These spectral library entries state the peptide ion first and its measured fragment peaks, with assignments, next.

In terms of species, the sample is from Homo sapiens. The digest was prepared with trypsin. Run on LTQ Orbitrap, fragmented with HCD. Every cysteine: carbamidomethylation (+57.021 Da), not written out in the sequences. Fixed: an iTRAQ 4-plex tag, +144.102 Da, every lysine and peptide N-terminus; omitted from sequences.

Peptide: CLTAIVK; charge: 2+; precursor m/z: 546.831
100.08, 37
101.09, 69
103.05, 30
110.07, 46
120.08, 49
136.08, 36
141.10, 54
142.09, 31
145.11, 256 intact tag
145.11, 78
162.13, 29
175.12, 36
197.13, 40
230.20, 33
246.19, 74
274.19, 43 y1-NH3
277.15, 162 a1
291.22, 999 y1
305.14, 211 b1
327.22, 28
345.23, 36
348.24, 48
357.16, 48
362.25, 111
372.27, 31 y2-H2O
378.25, 51
390.23, 34 a2
390.28, 880 y2
392.26, 52
402.25, 55
418.22, 71 b2
456.81, 32
459.31, 112
461.28, 43
462.29, 58
465.26, 35
470.81, 38
475.25, 45
475.34, 156
491.28, 29 a3
501.26, 239 b3-H2O
501.33, 32
503.37, 332 y3
505.35, 38
515.33, 281
519.27, 141 b3
524.83, 29
525.29, 32
537.83, 81 parent-H2O^2
555.33, 103
572.30, 113 b4-H2O
574.40, 280 y4
590.31, 155 b4
590.36, 87
619.32, 32
628.32, 30
675.45, 354 y5
689.43, 49
703.40, 192 b5
721.36, 51
788.54, 201 y6
885.55, 39
948.57, 214
950.56, 32
Confidence: fairly high

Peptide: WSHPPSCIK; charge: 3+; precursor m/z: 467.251
100.08, 29
101.09, 166
103.05, 53
110.07, 259 imm(H)
111.06, 27
120.08, 68
122.07, 34
126.06, 30
130.07, 101
132.08, 55
133.04, 43 imm(C(cam))
136.08, 40
145.08, 69
145.11, 284 intact tag
157.08, 44
157.10, 48 int(PS-CO)
159.09, 27 imm(W)
163.12, 133
167.08, 25 int(PS-H2O)
167.09, 57
175.12, 59
185.09, 59 int(PS)
195.11, 37 int(PP)
198.12, 31
222.10, 29
228.18, 34
235.12, 25 int(HP)
246.19, 62
274.19, 24 y1-NH3
280.18, 28
285.13, 41
291.21, 670 y1
327.11, 51
331.19, 182 b1
348.24, 34
362.25, 48
374.25, 85
374.71, 203 y5^2
388.27, 30
400.21, 28 b2-H2O
402.25, 78
404.30, 430 y2
414.18, 25
414.23, 41 y6-H2O^2
418.22, 83 b2
423.24, 999 y6^2
452.23, 38
476.30, 37
487.30, 26
509.27, 95
527.28, 297 a3
531.29, 83
537.27, 90 b3-H2O
547.30, 71 y3-NH3
555.28, 147 b3
560.24, 25
564.33, 288 y3
628.32, 29
633.35, 59 y4-H2O
651.36, 536 y4
661.35, 58
701.36, 56
748.41, 434 y5
845.46, 45 y6
Confidence: high

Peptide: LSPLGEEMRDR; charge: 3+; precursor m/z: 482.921
101.09, 224
120.08, 64
130.07, 206
130.10, 76
132.08, 220
145.11, 409 intact tag
158.09, 147 y1-NH3
159.09, 118
163.12, 71
167.09, 280
175.12, 552 y1
183.15, 73
216.64, 158
230.20, 91 a1
258.19, 134 b1
276.17, 69
289.15, 164 y4^2
290.15, 77 y2
291.21, 543
334.74, 63
348.74, 75
350.70, 85
353.67, 70 y5^2
374.22, 71
378.25, 999
392.22, 74
406.21, 171
414.73, 160
415.22, 87
420.25, 138
429.22, 66 y3-NH3
432.27, 91
438.28, 93
444.26, 312
446.70, 67 y7^2
454.78, 279
470.24, 111
471.60, 145
476.91, 94 parent-H2O^3
477.28, 466
491.33, 573
532.30, 97
537.79, 65
551.77, 293 y9^2
555.36, 80 b4
560.30, 95
563.33, 473
591.33, 384
595.28, 638 y10^2
602.36, 271
609.35, 70
612.38, 124 b5
619.39, 82
636.82, 239 b10^2
642.82, 75
645.83, 68
651.83, 653
673.38, 82
689.30, 106 y5-NH3
708.37, 75
720.44, 119
741.43, 72 b6
802.42, 63
875.37, 69 y7-NH3
Confidence: high